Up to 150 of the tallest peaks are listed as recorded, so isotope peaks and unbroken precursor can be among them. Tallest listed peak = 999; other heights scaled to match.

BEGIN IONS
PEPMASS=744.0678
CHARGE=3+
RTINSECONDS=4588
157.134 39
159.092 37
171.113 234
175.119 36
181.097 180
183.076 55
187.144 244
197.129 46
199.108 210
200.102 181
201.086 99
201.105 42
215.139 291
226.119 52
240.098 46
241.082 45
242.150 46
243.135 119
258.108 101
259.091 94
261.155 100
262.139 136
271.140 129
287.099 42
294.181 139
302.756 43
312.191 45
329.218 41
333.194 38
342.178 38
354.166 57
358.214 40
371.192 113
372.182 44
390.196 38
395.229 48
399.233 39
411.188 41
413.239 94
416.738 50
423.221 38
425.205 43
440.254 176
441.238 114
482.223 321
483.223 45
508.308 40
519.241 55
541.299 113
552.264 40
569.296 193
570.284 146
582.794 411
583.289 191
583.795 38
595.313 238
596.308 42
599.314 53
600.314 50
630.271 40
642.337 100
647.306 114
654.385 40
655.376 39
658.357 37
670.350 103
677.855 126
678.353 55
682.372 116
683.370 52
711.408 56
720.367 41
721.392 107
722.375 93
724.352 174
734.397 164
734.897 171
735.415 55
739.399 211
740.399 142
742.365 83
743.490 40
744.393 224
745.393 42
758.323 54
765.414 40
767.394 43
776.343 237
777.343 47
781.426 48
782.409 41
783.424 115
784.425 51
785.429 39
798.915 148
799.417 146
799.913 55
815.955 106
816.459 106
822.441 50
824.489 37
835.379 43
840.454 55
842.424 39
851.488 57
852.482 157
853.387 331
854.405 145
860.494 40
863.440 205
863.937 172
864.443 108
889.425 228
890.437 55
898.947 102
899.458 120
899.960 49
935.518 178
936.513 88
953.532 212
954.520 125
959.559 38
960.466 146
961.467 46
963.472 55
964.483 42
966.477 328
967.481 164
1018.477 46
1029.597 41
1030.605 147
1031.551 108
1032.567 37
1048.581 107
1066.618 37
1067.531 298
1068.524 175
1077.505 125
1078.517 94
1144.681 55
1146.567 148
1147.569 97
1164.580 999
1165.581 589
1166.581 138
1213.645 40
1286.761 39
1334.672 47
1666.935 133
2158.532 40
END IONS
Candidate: ITPTLQELGIPTIEELGYDK (confident)
Modifications: none | Formula: C101H164N22O34 | Calculated mass: 2229.1780 Da | Precursor mass error: +1.6 ppm | Share of listed intensity explained: 48% | Bonds covered: 16 of 19 | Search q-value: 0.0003 | Measured neutral mass: 2229.182 Da
Fragment annotation:
171.113 internal LG
181.097 internal TP-H2O
187.144 a2+
197.129 b2-H2O+
199.108 internal TP
215.139 b2+
240.098 internal QE-H2O
241.082 internal EE-H2O
242.150 internal LQ
243.135 internal EL
258.108 internal QE
259.091 internal EE
262.139 y2+
294.181 b3-H2O+
312.191 b3+
354.166 y6-NH3++
371.192 internal LQE
395.229 b4-H2O+
413.239 b4+
425.205 y3+
482.223 y4+
483.223 y4+ isotope
508.308 b5-H2O+
569.296 internal PTLQE
582.794 y10++
595.313 y5+
654.385 b6+
682.372 internal PTLQEL
683.370 internal PTLQEL isotope
724.352 y6+
765.414 b7-H2O+
783.424 b7+
784.425 b7+ isotope
785.429 b7+ 2nd isotope
835.379 y7-H2O+
853.387 y7+
935.518 b9-H2O+
936.513 b9-H2O+ isotope
953.532 b9+
966.477 y8+
967.481 y8+ isotope
1066.618 b10+
1067.531 y9+
1146.567 y10-H2O+
1147.569 y10-H2O+ isotope
1164.580 y10+
1165.581 y10+ isotope
1166.581 y10+ 2nd isotope
1334.672 y12+

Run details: Sample from Drosophila melanogaster. The sample: material: flight muscle. The peptides result from digestion with trypsin. Mass spectrometer Q Exactive HF, fragmentation HCD.